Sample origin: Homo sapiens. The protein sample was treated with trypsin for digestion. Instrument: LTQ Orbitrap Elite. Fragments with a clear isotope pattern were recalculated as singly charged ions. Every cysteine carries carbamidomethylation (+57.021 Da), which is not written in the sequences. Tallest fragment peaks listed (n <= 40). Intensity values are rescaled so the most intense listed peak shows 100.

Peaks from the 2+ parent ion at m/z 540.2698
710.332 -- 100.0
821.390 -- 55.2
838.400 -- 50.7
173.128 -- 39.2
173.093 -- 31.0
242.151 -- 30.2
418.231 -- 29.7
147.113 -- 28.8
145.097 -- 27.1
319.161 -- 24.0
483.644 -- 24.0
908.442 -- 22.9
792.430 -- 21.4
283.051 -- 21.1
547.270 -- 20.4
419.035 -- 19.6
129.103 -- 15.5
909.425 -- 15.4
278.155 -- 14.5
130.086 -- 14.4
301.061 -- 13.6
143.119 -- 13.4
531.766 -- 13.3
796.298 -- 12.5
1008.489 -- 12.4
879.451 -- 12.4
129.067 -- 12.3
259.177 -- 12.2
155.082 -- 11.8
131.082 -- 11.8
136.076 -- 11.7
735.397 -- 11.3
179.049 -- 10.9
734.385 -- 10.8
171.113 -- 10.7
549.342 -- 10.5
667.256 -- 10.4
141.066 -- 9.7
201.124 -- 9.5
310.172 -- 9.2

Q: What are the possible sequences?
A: AGLQYEVGDK [almost certain, 99%]

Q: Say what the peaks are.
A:
b2: 129.067
y1-H2O: 129.103
y1-NH3: 130.086
imm(Y): 136.076
internal GL-CO: 143.119
y1: 147.113
internal GL: 171.113
b3: 242.151
y3: 319.161
y4: 418.231
prec-NH3²⁺: 531.766
y5: 547.270
y6: 710.332
y7: 838.400
y9: 1008.489

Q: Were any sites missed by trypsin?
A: Missed sites: 0.

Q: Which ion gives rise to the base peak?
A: m/z 710.332 represents y6, namely the last 6 residues (YEVGDK), charge 1+.